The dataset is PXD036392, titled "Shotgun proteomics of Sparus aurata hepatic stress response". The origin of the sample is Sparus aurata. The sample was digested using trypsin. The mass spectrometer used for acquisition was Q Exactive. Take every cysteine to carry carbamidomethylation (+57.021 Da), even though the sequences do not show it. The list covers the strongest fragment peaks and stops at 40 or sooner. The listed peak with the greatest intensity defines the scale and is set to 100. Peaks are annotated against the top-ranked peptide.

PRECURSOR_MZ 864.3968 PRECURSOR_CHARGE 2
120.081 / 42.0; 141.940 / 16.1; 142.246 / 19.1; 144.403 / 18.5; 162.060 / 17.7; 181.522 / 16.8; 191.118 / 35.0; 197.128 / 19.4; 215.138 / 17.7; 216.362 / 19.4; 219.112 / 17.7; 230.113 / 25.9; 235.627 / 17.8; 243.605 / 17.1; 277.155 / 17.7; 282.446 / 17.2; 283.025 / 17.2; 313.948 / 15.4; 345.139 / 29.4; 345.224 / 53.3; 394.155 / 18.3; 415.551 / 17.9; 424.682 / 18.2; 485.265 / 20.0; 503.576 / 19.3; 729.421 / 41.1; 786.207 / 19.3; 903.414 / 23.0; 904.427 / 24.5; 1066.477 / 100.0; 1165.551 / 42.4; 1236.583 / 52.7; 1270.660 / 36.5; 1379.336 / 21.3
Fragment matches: {"345.22": "y3 +LGR", "903.41": "y8", "1066.48": "y9 +Y", "1165.55": "y10 +V", "1236.58": "y11 +A", "219.11": "b2 +AF", "191.12": "a2", "230.11": "int(SAA)", "345.14": "int(DSAA)", "120.08": "imm. F"}
Peptide: AFDSAAVYENEADLGR [90%]
Mods: none
Precursor mass error: -0.5 ppm
Share of listed intensity explained: 47%
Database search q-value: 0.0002
From protein: Zgc:101765 (LOC115590166, A0A671TMT1)
Position in protein: 49-64
Organism: Sparus aurata
Neutral mass: 1726.779 Da
Order not fixed by the main ion series: A1-F2, D3-A5, E9-D13, L14-R16